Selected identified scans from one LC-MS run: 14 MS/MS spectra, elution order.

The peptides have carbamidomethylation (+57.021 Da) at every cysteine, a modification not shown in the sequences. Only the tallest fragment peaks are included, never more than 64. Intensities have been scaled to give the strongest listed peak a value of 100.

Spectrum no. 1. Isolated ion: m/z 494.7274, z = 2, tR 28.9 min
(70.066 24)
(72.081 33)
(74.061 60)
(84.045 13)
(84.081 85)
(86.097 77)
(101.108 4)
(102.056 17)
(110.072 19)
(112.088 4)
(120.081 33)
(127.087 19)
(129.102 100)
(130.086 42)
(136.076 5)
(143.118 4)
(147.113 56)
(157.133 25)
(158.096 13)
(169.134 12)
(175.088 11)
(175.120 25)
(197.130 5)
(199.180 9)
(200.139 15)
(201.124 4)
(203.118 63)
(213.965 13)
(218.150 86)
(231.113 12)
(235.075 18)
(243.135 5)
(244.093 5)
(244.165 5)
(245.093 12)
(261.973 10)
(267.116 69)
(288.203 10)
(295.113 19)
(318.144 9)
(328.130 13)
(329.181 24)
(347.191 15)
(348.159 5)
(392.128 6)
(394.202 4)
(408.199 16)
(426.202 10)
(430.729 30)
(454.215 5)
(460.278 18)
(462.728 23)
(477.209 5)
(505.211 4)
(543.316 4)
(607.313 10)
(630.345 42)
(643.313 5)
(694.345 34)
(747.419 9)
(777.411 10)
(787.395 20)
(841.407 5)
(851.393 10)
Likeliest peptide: M(+15.99)FSM(+15.99)IEAK, probability 99%
Precursor mass error: -0.3 ppm; Protein's organism: Dreissena polymorpha
Fragment annotation: y1-H2O 129.10; y2 218.15; imm K-NH3 84.08; imm L/I 86.10; a2 267.12; y1 147.11; y1-NH3 130.09; y6-CH4SO 630.35; y6 694.35; imm F 120.08; y3-H2O 329.18; precursor-CH4SO++ 462.73; b2 295.11; y4 460.28; imm E 102.06; y2-H2O 200.14; y3 347.19; imm E-H2O 84.05; b2-CH4SO 231.11; y7-CH4SO 777.41; y5 607.31; b3-CH4SO 318.14; y7 841.41; internal SM(+15.99)I 348.16; y2-NH3 201.12; y5-CH4SO 543.32; imm K 101.11

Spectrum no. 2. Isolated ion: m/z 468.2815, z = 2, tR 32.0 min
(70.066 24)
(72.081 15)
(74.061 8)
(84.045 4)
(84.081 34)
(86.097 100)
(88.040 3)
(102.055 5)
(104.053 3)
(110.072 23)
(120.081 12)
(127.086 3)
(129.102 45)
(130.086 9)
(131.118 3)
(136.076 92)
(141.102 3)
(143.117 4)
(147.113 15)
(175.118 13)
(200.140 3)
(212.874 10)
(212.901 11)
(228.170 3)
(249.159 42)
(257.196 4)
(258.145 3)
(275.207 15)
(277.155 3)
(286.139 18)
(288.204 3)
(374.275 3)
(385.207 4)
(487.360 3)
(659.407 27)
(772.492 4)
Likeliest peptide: YLGDIVKK, probability 99%
Precursor mass error: -0.3 ppm; Protein's organism: Dreissena polymorpha
Fragment annotation: imm L/I 86.10; imm Y 136.08; y1-H2O 129.10; a2 249.16; imm K-NH3 84.08; y6 659.41; internal LGD 286.14; imm V 72.08; y1 147.11; y2 275.21; y1-NH3 130.09; internal GDIV 385.21; y7 772.49; y2-H2O 257.20; b2 277.16; y4 487.36; internal VK 228.17; y3 374.28; imm D 88.04

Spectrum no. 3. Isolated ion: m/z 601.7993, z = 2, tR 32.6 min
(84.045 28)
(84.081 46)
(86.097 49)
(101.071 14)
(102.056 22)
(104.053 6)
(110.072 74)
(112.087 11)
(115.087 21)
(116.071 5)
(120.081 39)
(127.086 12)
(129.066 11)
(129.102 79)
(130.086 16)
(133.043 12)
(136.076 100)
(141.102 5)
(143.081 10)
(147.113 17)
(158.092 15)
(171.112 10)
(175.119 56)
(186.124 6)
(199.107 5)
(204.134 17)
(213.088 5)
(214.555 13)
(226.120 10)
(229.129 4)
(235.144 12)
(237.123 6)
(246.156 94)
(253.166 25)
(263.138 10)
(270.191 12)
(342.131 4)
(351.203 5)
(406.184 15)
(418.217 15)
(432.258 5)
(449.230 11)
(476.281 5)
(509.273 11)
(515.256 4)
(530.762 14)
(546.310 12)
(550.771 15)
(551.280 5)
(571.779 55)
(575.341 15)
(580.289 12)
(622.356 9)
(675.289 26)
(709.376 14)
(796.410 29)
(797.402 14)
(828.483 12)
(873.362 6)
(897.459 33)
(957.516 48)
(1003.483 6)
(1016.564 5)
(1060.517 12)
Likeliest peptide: AAYTSYKGWR, probability 99%
Precursor mass error: -3.3 ppm; Protein's organism: Dreissena polymorpha
Fragment annotation: imm Y 136.08; y1 175.12; imm K-NH3 84.08; y7 897.46; y6 796.41; a2 115.09; y1-NH3 158.09; y3 418.22; y8++ 530.76; y5 709.38; y8 1060.52; y4 546.31; imm R-NH3 112.09; y7++ 449.23; b2 143.08

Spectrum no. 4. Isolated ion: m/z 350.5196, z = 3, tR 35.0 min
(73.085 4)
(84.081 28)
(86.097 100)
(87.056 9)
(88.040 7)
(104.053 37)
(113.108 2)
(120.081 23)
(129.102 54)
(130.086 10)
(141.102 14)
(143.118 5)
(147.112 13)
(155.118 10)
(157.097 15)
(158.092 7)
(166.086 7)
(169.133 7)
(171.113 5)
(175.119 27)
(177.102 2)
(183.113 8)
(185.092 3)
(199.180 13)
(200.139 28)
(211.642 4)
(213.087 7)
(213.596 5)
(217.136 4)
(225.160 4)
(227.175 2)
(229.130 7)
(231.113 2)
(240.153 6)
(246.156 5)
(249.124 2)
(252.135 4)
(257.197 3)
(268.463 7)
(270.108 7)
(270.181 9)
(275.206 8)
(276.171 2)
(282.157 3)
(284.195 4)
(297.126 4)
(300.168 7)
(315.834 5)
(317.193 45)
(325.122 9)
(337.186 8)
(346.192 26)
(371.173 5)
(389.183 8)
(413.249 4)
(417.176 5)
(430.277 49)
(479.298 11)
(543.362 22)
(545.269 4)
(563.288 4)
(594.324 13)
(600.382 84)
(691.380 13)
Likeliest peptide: NIMPDGFKK, probability 99%
Precursor mass error: -0.6 ppm; Protein's organism: Dreissena polymorpha
Fragment annotation: imm L/I 86.10; y1-H2O 129.10; imm M 104.05; imm K-NH3 84.08; a2 200.14; y6++ 346.19; imm F 120.08; y5 594.32; y6 691.38; y1 147.11; y4 479.30; y1-NH3 130.09; a1 87.06; y2 275.21; y6-H2O++ 337.19; internal PDG 270.11; imm D 88.04; y4++ 240.15; internal PDGF 417.18; y3++ 211.64; internal PDGFK 545.27; y2-H2O 257.20
Apparently also in the isolation window: VGLIAAR (2+, m/z 350.23): b2 157.10; y1 175.12; y2 246.16; b3 270.18; y3 317.19; y4 430.28; y5 543.36; y6 600.38

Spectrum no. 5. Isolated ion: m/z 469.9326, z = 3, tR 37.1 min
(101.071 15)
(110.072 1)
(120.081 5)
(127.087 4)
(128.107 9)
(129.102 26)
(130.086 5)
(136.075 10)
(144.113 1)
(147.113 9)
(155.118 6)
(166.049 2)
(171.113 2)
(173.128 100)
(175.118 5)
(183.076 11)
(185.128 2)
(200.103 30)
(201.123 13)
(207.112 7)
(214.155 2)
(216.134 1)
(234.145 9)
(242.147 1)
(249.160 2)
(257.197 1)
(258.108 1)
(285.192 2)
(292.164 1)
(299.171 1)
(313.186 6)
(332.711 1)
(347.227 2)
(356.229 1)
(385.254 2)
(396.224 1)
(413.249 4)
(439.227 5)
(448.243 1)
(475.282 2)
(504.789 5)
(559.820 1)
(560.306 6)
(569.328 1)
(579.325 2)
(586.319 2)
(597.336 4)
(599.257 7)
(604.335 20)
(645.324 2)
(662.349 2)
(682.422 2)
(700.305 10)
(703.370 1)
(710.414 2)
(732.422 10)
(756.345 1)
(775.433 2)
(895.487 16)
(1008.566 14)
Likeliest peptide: TVAQLYKEQLSK, probability 99%
Precursor mass error: -0.7 ppm; Protein's organism: Dreissena polymorpha
Fragment annotation: a2 173.13; internal AQ 200.10; y1-H2O 129.10; y5 604.34; y7 895.49; imm Q 101.07; y8 1008.57; b2 201.12; imm Y 136.08; y6 732.42; y1 147.11; y2 234.15; internal AQL 313.19; y9-NH3++ 560.31; y1-NH3 130.09; y8++ 504.79; y3 347.23; y4 475.28; y5-H2O 586.32; internal VA 171.11; internal QL-CO 214.16; y7++ 448.24; y9-H2O++ 559.82; internal QL 242.15; internal VAQ 299.17; y2-H2O 216.13; internal YK 292.16; internal EQ 258.11
Apparently also in the isolation window: KGNLPSITCTYR (3+, m/z 470.58): y1 175.12; b4 413.25; y3 439.23; b6 597.34; y4 599.26; y5 700.31; b7 710.41

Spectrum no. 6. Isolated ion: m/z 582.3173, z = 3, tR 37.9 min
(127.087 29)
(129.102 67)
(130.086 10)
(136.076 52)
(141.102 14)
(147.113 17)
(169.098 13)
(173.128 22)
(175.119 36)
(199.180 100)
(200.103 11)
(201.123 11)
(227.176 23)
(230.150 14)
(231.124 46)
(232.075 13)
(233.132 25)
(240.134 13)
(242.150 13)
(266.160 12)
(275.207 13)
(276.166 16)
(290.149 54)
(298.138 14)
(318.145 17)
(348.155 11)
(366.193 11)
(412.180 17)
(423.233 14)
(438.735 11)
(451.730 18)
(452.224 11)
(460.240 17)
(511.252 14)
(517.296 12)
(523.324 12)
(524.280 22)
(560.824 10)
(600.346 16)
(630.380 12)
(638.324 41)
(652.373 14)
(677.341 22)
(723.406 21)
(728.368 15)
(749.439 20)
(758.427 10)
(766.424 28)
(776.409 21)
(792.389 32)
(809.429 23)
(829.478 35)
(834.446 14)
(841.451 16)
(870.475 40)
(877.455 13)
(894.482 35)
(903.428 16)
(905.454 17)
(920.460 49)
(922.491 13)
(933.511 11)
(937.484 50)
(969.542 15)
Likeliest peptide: KHPAENVVFAEFTKK, probability 90%
Precursor mass error: -0.4 ppm; Protein's organism: Dreissena polymorpha
Fragment annotation: y1-H2O 129.10; y7 870.48; b6 677.34; y6 723.41; b7 776.41; y1 147.11; y8 969.54; y5 652.37; y2 275.21; y4 523.32; b2 266.16; y1-NH3 130.09

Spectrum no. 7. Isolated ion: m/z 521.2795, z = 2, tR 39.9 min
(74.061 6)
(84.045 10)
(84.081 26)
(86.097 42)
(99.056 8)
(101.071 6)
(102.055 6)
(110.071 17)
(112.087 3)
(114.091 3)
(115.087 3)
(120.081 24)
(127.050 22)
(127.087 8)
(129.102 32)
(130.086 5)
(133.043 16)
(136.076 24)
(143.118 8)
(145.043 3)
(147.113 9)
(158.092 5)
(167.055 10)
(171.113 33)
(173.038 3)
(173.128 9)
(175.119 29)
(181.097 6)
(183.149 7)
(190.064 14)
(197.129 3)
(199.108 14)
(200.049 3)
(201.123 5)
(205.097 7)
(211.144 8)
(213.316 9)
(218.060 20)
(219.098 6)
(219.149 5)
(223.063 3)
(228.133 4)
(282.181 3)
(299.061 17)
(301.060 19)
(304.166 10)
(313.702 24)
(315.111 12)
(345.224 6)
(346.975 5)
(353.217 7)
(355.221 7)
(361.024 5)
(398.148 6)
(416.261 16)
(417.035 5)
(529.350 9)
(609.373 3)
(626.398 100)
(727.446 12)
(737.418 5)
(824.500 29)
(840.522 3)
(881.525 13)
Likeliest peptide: CGPTPLAAVR, probability 99%
Precursor mass error: +0.7 ppm; Protein's organism: Dreissena polymorpha
Fragment annotation: y6 626.40; imm L/I 86.10; internal AV 171.11; y1 175.12; y8 824.50; y6++ 313.70; b2 218.06; y4 416.26; a1 133.04; internal PT 199.11; a2 190.06; y9 881.53; y7 727.45; b3 315.11; y5 529.35; internal AV-CO 143.12; internal PL 211.14; internal PLAA 353.22; y7-H2O++ 355.22; internal PL-CO 183.15; imm T 74.06; internal PT-H2O 181.10; y3 345.22; b4-H2O 398.15; y1-NH3 158.09; internal PLA 282.18; imm R-NH3 112.09; b2-H2O 200.05; y6-NH3 609.37

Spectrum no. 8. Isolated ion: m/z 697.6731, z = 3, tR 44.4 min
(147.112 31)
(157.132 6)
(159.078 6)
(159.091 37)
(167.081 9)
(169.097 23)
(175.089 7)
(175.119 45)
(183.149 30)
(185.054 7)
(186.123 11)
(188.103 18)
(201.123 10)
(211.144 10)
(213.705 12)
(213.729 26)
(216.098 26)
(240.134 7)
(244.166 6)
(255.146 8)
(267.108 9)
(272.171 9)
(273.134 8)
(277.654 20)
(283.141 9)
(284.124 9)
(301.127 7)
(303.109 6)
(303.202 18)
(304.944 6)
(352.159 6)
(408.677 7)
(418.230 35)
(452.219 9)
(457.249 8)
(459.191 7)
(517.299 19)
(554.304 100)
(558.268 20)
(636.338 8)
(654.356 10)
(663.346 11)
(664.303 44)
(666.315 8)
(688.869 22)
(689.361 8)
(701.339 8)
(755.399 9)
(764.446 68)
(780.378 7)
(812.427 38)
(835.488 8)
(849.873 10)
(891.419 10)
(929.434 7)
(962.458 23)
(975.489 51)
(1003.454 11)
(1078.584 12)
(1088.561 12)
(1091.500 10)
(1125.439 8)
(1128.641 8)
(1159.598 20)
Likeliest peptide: NTGKNWCAALYGTHVDGVK, probability 99%
Precursor mass error: -1.4 ppm; Protein's organism: Dreissena polymorpha
Fragment annotation: y9 975.49; y8 812.43; imm W 159.09; y4 418.23; y1 147.11; b2 216.10; y11 1159.60; y5 517.30; y3 303.20; a2 188.10; y10 1088.56; b9 1003.45; y6 654.36; y7 755.40; b6 701.34; y6-H2O 636.34; y14-NH3++ 780.38; internal HVD 352.16; internal CAA 303.11

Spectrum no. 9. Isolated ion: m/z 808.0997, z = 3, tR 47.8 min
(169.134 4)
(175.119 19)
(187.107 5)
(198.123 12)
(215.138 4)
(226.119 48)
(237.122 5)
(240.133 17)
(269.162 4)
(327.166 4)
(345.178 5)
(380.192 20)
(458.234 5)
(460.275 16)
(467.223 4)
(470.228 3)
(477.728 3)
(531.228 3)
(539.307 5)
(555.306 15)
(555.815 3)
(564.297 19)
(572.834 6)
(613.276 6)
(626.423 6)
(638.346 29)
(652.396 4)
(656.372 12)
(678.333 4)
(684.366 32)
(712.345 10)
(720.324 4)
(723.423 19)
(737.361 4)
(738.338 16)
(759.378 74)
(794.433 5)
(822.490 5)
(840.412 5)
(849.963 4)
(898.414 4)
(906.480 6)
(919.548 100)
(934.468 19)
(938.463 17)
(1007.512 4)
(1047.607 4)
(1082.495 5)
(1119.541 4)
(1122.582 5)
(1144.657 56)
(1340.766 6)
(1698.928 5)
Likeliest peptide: ASVSPGPQPSSSPVPQPVALHQVR, probability 90%
Precursor mass error: +0.3 ppm
Fragment annotation: y8 919.55; y10 1144.66; internal PGPQ 380.19; y1 175.12; y6 723.42; b3-H2O 240.13; y8++ 460.28; y12 1340.77; y10++ 572.83; y4 539.31; b12 1082.50; b4 345.18; y7 822.49; y16 1698.93; y9 1047.61; b4-H2O 327.17; y5 652.40; y16++ 849.96

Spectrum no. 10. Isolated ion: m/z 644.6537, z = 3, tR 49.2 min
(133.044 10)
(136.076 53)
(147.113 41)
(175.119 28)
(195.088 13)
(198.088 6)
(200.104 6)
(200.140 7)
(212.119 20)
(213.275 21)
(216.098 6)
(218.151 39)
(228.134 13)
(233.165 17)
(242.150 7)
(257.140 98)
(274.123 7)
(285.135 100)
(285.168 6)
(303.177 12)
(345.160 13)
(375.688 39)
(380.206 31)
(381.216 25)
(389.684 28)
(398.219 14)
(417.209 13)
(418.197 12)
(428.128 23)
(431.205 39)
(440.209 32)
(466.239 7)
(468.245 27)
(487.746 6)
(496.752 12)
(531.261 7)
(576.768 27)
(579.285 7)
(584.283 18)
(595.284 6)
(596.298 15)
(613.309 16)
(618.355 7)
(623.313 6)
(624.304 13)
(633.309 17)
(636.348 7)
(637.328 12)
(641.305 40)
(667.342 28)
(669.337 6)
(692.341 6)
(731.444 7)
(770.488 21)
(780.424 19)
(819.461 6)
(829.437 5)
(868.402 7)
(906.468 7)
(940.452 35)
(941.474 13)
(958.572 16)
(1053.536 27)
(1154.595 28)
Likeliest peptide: HFIADGHTLCLAQSYAK, probability 99%
Precursor mass error: +1.7 ppm; Protein's organism: Dreissena polymorpha
Fragment annotation: b2 285.14; a2 257.14; imm Y 136.08; y1 147.11; b6 641.31; y2 218.15; b8-H2O++ 431.21; y8 940.45; b8++ 440.21; b3-H2O 380.21; y6 667.34; y10 1154.60; b7++ 389.68; b10++ 576.77; y4 468.25; y9 1053.54; y3 381.22; y7 780.42; b5 584.28; b11++ 633.31; a6 613.31; y5 596.30; b3 398.22; b11-H2O++ 624.30; internal CLA 345.16; internal GH 195.09; b9++ 496.75; y11-H2O++ 637.33; imm C(cam) 133.04; y2-H2O 200.14; internal LC 274.12; internal QS-H2O 198.09; b9-H2O++ 487.75; internal QS 216.10; internal AQ 200.10

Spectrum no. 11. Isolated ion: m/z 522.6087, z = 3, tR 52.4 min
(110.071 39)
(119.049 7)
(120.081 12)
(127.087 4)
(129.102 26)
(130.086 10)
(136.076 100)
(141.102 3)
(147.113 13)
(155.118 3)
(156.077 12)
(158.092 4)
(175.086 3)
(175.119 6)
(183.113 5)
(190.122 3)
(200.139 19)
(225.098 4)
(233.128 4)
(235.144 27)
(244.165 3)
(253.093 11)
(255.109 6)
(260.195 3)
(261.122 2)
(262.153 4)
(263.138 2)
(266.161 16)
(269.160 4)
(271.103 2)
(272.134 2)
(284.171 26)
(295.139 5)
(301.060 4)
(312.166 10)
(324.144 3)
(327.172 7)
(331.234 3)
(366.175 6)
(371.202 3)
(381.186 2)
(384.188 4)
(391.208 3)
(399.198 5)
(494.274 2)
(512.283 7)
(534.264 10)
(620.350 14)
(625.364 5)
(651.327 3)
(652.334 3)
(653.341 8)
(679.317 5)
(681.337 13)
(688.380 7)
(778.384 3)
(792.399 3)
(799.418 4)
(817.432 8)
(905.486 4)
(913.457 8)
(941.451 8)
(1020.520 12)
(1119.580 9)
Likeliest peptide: YVDRFPYILDHK, probability 99%
Precursor mass error: +0.3 ppm; Protein's organism: Dreissena polymorpha
Fragment annotation: imm Y 136.08; imm H 110.07; a2 235.14; y1-H2O 129.10; y2 284.17; y2-H2O 266.16; y1 147.11; b5 681.34; imm F 120.08; internal DH 253.09; y1-NH3 130.09; b4 534.26; a7 913.46; b7 941.45; a5 653.34; y4 512.28; internal LDH 366.18; y3 399.20; y5 625.36; internal DH-CO 225.10; internal PY-CO 233.13; b6 778.38; y10++ 652.33; internal VDR 371.20; internal PY 261.12; b2 263.14; y4-H2O 494.27; y3-H2O 381.19; internal DR 272.13

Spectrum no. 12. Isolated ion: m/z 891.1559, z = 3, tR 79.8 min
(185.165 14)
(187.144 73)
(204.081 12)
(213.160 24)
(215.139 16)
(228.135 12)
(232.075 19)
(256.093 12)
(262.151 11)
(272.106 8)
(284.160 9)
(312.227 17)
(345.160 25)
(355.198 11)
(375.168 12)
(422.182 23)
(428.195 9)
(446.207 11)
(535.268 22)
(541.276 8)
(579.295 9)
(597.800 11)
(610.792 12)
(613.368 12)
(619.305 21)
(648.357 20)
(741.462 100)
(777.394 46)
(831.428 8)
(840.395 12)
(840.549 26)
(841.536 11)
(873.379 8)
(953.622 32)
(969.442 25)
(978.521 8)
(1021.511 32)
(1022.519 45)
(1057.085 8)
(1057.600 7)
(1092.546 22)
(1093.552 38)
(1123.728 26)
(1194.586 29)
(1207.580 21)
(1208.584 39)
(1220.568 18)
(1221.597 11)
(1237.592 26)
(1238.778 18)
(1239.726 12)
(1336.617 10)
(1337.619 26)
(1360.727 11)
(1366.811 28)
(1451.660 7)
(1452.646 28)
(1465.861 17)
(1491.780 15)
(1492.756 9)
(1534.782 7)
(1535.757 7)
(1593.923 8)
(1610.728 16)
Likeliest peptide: TICAILENYQVQDGIIVPEVLRK, probability 90%
Precursor mass error: +1.6 ppm; Protein's organism: Dreissena polymorpha
Fragment annotation: y6 741.46; a2 187.14; y8 953.62; y12 1366.81; y10 1123.73; internal ICA 345.16; y13 1465.86; b2 215.14; b3 375.17; b4 446.21; b4-H2O 428.20; y18++ 1057.09; b5-H2O 541.28; y14 1593.92
Apparently also in the isolation window: GIGTDEDAMIEILCSR (2+, m/z 890.41): b3 228.14; y2 262.15; y3 422.18; y4 535.27; y6 777.39; y8 1021.51; y10 1207.58; y11 1336.62

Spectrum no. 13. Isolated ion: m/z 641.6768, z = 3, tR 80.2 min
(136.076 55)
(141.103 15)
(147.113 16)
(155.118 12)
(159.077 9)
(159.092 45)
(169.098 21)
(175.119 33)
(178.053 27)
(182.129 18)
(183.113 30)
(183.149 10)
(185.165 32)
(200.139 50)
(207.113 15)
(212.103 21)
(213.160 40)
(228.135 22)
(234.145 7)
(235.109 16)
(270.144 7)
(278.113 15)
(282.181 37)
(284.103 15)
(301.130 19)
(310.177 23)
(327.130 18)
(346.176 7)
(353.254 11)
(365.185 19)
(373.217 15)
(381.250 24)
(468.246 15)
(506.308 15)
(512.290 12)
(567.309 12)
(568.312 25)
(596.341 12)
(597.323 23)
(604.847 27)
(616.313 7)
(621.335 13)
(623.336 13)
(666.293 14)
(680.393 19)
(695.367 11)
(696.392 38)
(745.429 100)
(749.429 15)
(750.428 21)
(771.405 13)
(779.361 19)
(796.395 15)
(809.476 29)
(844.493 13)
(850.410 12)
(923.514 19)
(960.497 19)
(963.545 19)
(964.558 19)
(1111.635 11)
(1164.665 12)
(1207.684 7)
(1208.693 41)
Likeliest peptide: YALCSALAASAVPALVMSK, probability 99%
Precursor mass error: +4.2 ppm; Protein's organism: Dreissena polymorpha
Fragment annotation: y7 745.43; imm Y 136.08; internal PAL 282.18; internal VPAL 381.25; y3 365.19; y1 147.11; b2 235.11; a2 207.11; y7++ 373.22; b6 666.29; y8 844.49; internal PALVM 512.29; b8 850.41; y2 234.15
Apparently also in the isolation window: QVWNLAPFTIKDFAIR (3+, m/z 640.36): y1 175.12; b2 228.14; y4 506.31; y5 621.34; y6 749.43; y10 1207.68

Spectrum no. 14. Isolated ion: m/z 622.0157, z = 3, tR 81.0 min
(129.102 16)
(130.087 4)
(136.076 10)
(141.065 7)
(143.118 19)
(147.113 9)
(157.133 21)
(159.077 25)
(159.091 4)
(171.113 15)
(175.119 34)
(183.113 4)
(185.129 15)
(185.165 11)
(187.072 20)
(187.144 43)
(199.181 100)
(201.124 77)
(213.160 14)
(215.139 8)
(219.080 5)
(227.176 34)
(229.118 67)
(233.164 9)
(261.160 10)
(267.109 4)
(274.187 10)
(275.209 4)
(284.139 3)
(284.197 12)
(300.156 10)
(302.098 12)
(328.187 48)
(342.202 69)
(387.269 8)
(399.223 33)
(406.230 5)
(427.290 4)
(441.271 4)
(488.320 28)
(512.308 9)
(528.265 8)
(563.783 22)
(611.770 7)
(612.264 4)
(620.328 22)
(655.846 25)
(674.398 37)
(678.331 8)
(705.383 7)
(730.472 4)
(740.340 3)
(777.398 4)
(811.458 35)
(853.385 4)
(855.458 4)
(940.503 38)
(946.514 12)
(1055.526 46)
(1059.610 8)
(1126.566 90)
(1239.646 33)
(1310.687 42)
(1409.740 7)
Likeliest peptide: ILDIVAIADEHWTIVR, probability 99%
Precursor mass error: -0.1 ppm; Protein's organism: Dreissena polymorpha
Fragment annotation: a2 199.18; y9 1126.57; internal LD-CO 201.12; b3 342.20; internal LD 229.12; internal DIV 328.19; y8 1055.53; internal TI-CO 187.14; y11 1310.69; y7 940.50; y5 674.40; y6 811.46; b2 227.18; y1 175.12; y10 1239.65; internal DIVA 399.22; y4 488.32; internal AD-CO 159.08; y11++ 655.85; y10++ 620.33; y9++ 563.78; internal AI-CO 157.13; internal AD 187.07; internal VA-CO 143.12; internal AI 185.13; internal VA 171.11; internal IV 213.16; internal IVA 284.20; internal IV-CO 185.17; internal IAD 300.16; y2 274.19; internal TI 215.14; y3 387.27; y8++ 528.27; y12++ 705.38; y12 1409.74; y6++ 406.23; internal EH 267.11; imm W 159.09; internal LDIV 441.27

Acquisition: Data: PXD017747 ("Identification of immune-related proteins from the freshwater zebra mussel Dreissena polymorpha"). The sample comes from Dreissena polymorpha. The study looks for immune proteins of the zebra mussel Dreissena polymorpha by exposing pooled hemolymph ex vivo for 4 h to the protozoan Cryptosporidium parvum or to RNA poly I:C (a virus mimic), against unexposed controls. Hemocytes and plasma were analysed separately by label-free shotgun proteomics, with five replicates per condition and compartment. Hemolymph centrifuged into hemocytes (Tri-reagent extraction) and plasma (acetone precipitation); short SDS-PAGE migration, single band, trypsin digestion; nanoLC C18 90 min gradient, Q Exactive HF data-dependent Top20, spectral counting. Protease used: trypsin. Which instrument? Q Exactive HF.